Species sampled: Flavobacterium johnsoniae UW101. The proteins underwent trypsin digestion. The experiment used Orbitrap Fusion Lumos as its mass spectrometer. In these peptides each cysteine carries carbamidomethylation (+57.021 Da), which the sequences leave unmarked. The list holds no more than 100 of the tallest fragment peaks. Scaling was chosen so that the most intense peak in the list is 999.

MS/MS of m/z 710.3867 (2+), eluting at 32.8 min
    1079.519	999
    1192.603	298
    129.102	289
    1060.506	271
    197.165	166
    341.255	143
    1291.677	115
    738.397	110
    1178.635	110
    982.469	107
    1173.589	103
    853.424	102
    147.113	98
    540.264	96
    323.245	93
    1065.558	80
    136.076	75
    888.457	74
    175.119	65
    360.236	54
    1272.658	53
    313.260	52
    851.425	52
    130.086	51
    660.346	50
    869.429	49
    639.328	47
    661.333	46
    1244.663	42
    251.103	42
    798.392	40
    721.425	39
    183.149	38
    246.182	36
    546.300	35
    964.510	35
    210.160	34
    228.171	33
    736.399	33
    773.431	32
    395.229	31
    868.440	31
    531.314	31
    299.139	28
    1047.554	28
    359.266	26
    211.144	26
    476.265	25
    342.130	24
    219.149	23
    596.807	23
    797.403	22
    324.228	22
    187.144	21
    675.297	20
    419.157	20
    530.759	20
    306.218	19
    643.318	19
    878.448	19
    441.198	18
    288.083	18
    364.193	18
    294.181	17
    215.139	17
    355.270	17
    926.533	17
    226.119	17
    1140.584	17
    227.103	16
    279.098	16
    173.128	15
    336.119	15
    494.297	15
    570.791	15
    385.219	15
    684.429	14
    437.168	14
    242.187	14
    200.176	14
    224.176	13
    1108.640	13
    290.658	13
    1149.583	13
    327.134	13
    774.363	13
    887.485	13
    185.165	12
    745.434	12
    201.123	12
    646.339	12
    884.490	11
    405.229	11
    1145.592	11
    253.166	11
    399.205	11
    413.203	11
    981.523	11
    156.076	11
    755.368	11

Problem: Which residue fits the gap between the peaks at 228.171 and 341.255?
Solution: A residue mass of 113.084, that of leucine or isoleucine (L/I), matches the observed gap of 113.084.

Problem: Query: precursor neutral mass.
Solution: 1418.759 Da, which is the difference m/z − 1.00728 multiplied by 2.

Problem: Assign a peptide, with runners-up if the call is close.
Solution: KVLPEDVYAVMR (0.99)

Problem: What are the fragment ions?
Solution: 175.119 is y1, 405.229 is y3, 476.265 is y4, 639.328 is y5, 738.397 is y6, 853.424 is y7, 982.469 is y8, 1079.519 is y9, 540.264 is y9²⁺, 1192.603 is y10, 596.807 is y10²⁺, 1291.677 is y11, 646.339 is y11²⁺, 228.171 is b2, 341.255 is b3, 210.160 is b2-H2O, 211.144 is b2-NH3, 323.245 is b3-H2O, 324.228 is b3-NH3, 200.176 is a2, 313.260 is a3, 227.103 is internal PE, 342.130 is internal PED, 441.198 is internal PEDV, 675.297 is internal PEDVYA, 136.076 is imm(Y)

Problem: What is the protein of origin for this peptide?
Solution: peptide-methionine (R)-S-oxide reductase (Fjoh_0270, A5FNB1), residues 65 to 76.

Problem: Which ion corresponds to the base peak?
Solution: For m/z 1079.519, the assignment is y9: the last 9 residues (PEDVYAVMR), charge 1+.

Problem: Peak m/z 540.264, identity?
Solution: It is y9²⁺ at m/z 540.264: the last 9 residues (PEDVYAVMR), charge 2+.